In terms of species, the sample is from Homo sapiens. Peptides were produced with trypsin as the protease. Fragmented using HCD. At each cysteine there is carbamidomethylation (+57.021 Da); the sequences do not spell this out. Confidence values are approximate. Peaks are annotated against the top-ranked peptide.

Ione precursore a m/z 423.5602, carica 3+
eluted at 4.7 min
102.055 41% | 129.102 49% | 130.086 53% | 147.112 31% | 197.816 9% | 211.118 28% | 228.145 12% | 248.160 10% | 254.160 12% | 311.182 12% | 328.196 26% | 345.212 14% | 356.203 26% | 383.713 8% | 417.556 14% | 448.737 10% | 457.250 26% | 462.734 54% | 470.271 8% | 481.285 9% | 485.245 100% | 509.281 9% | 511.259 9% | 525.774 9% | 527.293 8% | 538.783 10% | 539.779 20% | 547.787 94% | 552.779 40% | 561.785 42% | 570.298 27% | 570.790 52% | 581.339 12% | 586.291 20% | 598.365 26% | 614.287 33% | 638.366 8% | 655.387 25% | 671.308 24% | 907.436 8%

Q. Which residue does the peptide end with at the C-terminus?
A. Lysine, K.

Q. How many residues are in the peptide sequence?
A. Number of residues: 12.

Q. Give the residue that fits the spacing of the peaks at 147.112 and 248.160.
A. Gap of 101.048 observed, consistent with residue mass 101.048 for threonine (T).

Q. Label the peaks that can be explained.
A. 147.112 y_1 +K, 248.160 y_2 +T, 345.212 y_3 +P, 598.365 y_5 +PR, 655.387 y_6 +G, 328.196 y_6 2+, 228.145 b_2 +AR, 356.203 b_4 +AG, 485.245 b_5 +E, 614.287 b_6 +E, 671.308 b_7 +G, 462.734 b_9 2+ +PR, 511.259 b_10 2+ +P, 561.785 b_11 2+ +T, 129.102 y_1-H2O, 130.086 y_1-NH3, 581.339 y_5-NH3, 638.366 y_6-NH3, 383.713 y_7-H2O 2+, 211.118 b_2-NH3, 907.436 b_9-NH3, 552.779 b_11-H2O 2+, 457.250 a_5, 586.291 a_6, 417.556 precursor-H2O 3+, 254.160 int. PR, 311.182 int. GPR, 102.055 Imm-E

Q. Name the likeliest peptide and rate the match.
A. {"ARAGEEGPRPTK": "very high"}

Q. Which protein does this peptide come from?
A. Probable fibrosin-1 (FBRS, Q9HAH7), residues 287 to 298.